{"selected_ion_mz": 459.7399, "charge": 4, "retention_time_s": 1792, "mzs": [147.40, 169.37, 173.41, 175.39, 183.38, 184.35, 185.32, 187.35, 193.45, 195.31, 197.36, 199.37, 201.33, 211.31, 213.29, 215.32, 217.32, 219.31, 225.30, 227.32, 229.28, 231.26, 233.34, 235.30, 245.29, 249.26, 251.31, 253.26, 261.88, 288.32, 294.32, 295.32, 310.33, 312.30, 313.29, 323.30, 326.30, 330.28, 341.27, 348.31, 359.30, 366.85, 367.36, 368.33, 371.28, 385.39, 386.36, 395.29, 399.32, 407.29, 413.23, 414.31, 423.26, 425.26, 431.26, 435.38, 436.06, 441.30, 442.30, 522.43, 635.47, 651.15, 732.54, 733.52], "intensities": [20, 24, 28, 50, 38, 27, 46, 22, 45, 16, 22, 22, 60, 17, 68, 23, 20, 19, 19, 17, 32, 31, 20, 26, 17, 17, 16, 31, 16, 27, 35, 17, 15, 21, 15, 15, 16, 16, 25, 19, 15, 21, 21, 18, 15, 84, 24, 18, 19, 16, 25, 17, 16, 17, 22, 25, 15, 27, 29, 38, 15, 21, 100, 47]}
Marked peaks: 175.39 is y1, 193.45 is y3++, 288.32 is y2, 366.85 is y6++ or y9+++, 385.39 is y3, 386.36 is y3 isotope, 407.29 is b4-NH3, 522.43 is y4, 635.47 is y5, 732.54 is y6, 733.52 is y6 isotope
Peptide call: NPPDLSDIDHPIHPIR
Conf.: 0.90
Next best: none close
Modifications: none; Calculated monoisotopic mass: 1834.9326 Da; Error: -1.1 ppm; Backbone bonds with an ion: 6 of 15; Source protein: Glutathione S-transferase 1-1 (LOC725942, A0A7M7L334); Species: Apis mellifera; Observed mass: 1834.930 Da

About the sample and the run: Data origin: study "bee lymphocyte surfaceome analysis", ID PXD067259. This one is from Apis mellifera. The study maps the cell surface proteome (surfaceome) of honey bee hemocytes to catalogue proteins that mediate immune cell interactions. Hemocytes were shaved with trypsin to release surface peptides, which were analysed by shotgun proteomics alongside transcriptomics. Sample details: material: hemocytes; extract: cell-surface tryptic shaving peptides. The protease used was trypsin. Spectra from Orbitrap Exploris 240, fragmentation method HCD. Fragment tolerance: 0.5 m/z.